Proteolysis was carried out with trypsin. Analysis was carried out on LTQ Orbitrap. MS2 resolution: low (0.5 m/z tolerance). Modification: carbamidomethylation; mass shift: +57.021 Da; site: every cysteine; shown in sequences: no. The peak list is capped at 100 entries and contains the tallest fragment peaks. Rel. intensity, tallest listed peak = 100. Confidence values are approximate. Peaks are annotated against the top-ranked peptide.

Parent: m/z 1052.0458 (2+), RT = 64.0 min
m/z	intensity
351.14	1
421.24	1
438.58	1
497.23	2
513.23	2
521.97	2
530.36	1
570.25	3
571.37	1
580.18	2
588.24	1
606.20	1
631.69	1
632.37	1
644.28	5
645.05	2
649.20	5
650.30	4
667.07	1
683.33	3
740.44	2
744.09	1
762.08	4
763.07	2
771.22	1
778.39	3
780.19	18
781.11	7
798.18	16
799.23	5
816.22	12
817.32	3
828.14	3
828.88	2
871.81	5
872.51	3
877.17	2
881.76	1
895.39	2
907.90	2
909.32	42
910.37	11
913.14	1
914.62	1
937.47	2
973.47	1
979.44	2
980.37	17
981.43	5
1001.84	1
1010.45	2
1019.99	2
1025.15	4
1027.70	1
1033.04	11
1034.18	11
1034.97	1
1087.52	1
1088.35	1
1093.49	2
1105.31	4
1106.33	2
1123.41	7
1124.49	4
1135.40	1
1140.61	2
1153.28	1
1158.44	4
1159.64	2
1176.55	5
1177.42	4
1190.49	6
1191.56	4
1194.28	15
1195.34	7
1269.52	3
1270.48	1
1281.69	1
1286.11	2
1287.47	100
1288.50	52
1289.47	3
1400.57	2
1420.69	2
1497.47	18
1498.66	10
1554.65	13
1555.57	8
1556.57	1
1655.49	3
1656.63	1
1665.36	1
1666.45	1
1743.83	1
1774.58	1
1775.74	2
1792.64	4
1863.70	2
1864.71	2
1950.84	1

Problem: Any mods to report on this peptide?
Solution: Yes, as follows: a heavy SILAC label on K22.

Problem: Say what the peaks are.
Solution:
mz,ion
497.23,y5
683.33,y7 +GE
909.32,y9 +PE
980.37,y10 +A
1190.49,y12 +PL
1287.47,y13 +P
644.28,y13^2
1554.65,y16 +GPL
871.81,y18^2 +ST
937.47,y19^2 +M
816.22,b9
1123.41,b12 +PPL
1194.28,b13 +A
1420.69,b15 +PE
1792.64,b19
1950.84,b21 +AS
1269.52,y13-H2O
798.18,b9-H2O
1105.31,b12-H2O
1176.55,b13-H2O
817.32,b9 iso1
910.37,y9 iso1
981.43,y10 iso1
1106.33,b12-H2O iso1
1124.49,b12 iso1
1177.42,b13-H2O iso1
1191.56,y12 iso1
1195.34,b13 iso1
1288.50,y13 iso1
1555.57,y16 iso1

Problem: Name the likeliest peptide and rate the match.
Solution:
* TGAMSTGPLPPLAPEGESVASK[+6.0201], high, 99%

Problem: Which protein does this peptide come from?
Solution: Latent-transforming growth factor beta-binding protein 3 (Ltbp3, Q61810), residues 158 to 179 (not unique: other genes encoding it, 1).

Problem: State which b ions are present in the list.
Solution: b9, b12, b13, b15, b19 and b21.

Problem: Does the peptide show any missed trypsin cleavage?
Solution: The peptide contains none.